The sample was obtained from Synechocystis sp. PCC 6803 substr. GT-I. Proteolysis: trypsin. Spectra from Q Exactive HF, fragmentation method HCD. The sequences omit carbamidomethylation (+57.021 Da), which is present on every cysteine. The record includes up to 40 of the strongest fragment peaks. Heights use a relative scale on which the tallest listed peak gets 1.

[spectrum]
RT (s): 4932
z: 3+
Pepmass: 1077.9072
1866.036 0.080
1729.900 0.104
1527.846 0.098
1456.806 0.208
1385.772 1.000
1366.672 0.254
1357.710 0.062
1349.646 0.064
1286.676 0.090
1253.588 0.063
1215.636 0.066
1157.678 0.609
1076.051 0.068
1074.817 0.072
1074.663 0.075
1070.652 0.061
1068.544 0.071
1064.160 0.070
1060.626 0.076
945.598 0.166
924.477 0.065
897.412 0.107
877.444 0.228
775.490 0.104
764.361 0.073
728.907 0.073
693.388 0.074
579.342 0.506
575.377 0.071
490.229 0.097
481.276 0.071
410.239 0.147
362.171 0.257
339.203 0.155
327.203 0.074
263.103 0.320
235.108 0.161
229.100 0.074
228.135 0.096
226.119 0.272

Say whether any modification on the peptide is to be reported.
Yes. To report: deamidation on N20.

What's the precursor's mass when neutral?
3230.700 Da, found by subtracting 1.00728 from the m/z and multiplying the difference by 3.

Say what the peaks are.
575.38 (y5), 775.49 (y7), 945.60 (y9), 1060.63 (y10), 1157.68 (y11), 579.34 (y11++), 1385.77 (y13), 693.39 (y13++), 1456.81 (y14), 728.91 (y14++), 1527.85 (y15), 1866.04 (y18), 263.10 (b2), 362.17 (b3), 490.23 (b4), 897.41 (b7), 1253.59 (b10), 1366.67 (b11), 1349.65 (b11-NH3), 235.11 (a2), 226.12 (QP internal), 228.14 (VQ internal), 229.10 (PM internal), 339.20 (LPQ internal), 410.24 (PQLA internal), 481.28 (PQLAA internal), 764.36 (PFYIEN internal)

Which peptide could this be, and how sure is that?
DFVQPFYIENLPQLAAPMPN[Deamidated]AVTVLTTLK
Confidence in the match: near certain

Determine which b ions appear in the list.
b2, b3, b4, b7, b10 and b11.